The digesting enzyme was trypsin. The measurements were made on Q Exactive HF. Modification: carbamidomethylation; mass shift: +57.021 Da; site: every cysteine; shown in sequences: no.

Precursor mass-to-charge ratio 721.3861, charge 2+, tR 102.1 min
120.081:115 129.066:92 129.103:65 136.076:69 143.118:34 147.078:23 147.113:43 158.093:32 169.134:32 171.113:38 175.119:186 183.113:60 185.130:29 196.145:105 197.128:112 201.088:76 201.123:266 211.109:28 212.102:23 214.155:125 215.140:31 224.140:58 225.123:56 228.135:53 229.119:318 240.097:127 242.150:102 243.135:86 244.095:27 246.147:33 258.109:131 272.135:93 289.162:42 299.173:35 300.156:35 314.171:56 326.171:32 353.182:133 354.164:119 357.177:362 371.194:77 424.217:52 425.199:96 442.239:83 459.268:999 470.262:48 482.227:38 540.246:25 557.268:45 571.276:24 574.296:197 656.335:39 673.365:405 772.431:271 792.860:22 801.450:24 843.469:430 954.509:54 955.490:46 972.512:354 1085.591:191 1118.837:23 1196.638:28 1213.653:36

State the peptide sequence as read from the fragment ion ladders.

The 2+ precursor at m/z 721.3861 corresponds to a neutral mass of 1440.758 Da.

y series, read from the C-terminus, beginning at water plus a proton (19.018):
y1 175.119: +156.101 = R
y2 289.162: +114.043 = N
y4 459.268: +170.106 = possibly A + V, or G + L/I
y5 574.296: +115.028 = D
y6 673.365: +99.069 = V
y7 772.431: +99.066 = V
y8 843.469: +71.038 = A
y9 972.512: +129.043 = E
y10 1085.591: +113.079 = L/I
y11 1213.653: +128.062 = Q
Remaining mass between the last y ion and MH+: 228.11 = possibly D + L/I, or E + V, or M + P

b series read N-terminus first; origin at a proton (1.007):
b2 229.119: +228.112 = possibly D + L/I, or E + V, or M + P
b3 357.177: +128.058 = Q
b4 470.262: +113.085 = L/I

These steps get as far as <gap 228.112>QLEAVVD<gap 170.106>NR, leaving the gaps open. L stands for leucine or isoleucine, which have the same mass.

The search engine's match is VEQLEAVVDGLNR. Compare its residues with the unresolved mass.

Gap 228.112 -> VE (228.111)
Gap 170.106 -> GL (170.106)
Peptide mass: 1440.757 Da (calculated).

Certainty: 99%
Assignments: internal AV-CO = 143.118, y1-NH3 = 158.093, internal AV = 171.113, y1 = 175.119, internal EA = 201.088, a2 = 201.123, b2-H2O = 211.109, internal QL-CO = 214.155, internal LE-CO = 215.140, internal LE-H2O = 225.123, internal LN = 228.135, b2 = 229.119, internal EQ-H2O = 240.097, internal QL = 242.150, internal LE = 243.135, internal EQ = 258.109, y2-NH3 = 272.135, y2 = 289.162, internal EAV = 300.156, internal LEA = 314.171, internal EQL-H2O = 353.182, b3 = 357.177, internal EQL = 371.194, y4-NH3 = 442.239, y4 = 459.268, b4 = 470.262, y5-NH3 = 557.268, y5 = 574.296, y6-NH3 = 656.335, y6 = 673.365, y7 = 772.431, y8 = 843.469, y9-H2O = 954.509, y9-NH3 = 955.490, y9 = 972.512, y10 = 1085.591, y11-NH3 = 1196.638, y11 = 1213.653